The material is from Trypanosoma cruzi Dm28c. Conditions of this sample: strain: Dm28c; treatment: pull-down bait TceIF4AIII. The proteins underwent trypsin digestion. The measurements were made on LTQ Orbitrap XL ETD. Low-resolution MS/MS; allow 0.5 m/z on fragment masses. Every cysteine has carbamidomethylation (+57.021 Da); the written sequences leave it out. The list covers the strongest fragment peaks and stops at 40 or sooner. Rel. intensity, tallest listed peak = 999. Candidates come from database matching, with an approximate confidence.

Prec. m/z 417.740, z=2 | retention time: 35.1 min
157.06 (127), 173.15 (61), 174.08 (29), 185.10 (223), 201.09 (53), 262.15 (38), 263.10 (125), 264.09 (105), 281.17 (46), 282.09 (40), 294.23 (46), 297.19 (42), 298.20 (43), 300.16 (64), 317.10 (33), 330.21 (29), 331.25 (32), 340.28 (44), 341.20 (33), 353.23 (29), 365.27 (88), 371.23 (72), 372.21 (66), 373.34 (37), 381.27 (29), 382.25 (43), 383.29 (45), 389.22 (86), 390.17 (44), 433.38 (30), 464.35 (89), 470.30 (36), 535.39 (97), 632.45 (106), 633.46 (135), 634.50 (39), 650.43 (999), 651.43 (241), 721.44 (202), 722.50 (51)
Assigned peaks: 294.23 -> y2 +FK, 365.27 -> y3 +A, 464.35 -> y4 +V, 535.39 -> y5 +A, 650.43 -> y6 +D, 721.44 -> y7 +A, 185.10 -> b2 +LA, 300.16 -> b3 +D, 371.23 -> b4 +A, 470.30 -> b5 +V, 632.45 -> y6-H2O, 633.46 -> y6-NH3, 353.23 -> b4-H2O, 157.06 -> a2, 634.50 -> y6-NH3 M+1, 651.43 -> y6 M+1, 722.50 -> y7 M+1
Peptide: LADAVAFK, near certain
Modifications: none; Theoretical neutral mass: 833.4647 Da; Intensity explained: 70%; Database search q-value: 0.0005; Protein: Ribosomal protein S19 (TCDM_13966, V5DM12); Location: 147-154